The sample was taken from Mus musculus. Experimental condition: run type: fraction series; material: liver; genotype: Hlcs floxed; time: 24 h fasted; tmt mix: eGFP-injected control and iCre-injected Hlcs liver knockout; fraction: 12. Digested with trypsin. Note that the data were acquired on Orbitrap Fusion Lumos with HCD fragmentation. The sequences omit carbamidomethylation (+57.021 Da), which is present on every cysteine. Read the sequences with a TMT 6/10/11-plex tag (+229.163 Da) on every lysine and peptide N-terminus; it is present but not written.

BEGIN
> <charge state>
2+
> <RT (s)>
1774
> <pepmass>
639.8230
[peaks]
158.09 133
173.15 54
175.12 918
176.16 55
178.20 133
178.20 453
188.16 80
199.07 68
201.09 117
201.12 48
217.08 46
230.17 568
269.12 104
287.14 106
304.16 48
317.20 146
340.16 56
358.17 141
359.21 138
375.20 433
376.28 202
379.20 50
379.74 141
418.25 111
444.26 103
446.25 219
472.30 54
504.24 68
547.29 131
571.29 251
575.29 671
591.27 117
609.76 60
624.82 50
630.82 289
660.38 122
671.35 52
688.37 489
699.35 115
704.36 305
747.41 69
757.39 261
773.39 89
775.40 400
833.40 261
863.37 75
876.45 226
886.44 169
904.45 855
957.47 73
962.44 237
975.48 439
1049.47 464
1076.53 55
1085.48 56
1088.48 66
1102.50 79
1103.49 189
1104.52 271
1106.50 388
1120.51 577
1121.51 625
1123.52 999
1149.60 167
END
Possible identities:
#1 SEELSEAER (0.99)
Mods: only the fixed ones | Explained intensity: 59% | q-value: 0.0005 | Protein match: Cytoglobin (Cygb, Q9CX80) | Location: 16-24 | Precursor neutral mass: 1277.631 Da | Order not shown by the fragments: none
Ion assignments: y1 (175.12), y2 (304.16), y3 (375.20), y4 (504.24), y5 (591.27), y6 (704.36), y7 (833.40), y8 (962.44), b1 (317.20), b2 (446.25), b3 (575.29), b4 (688.37), b5 (775.40), b6 (904.45), b7 (975.48), b8 (1104.52), y1-NH3 (158.09), y2-NH3 (287.14), y3-NH3 (358.17), b5-H2O (757.39), b6-H2O (886.44), b7-H2O (957.47), a2 (418.25), a3 (547.29), a4 (660.38), a5 (747.41), a6 (876.45), a8 (1076.53), precursor-H2O 2+ (630.82), internal SE-H2O (199.07), internal EA (201.09), internal LS (201.12), internal SE (217.08), whole tag (230.17)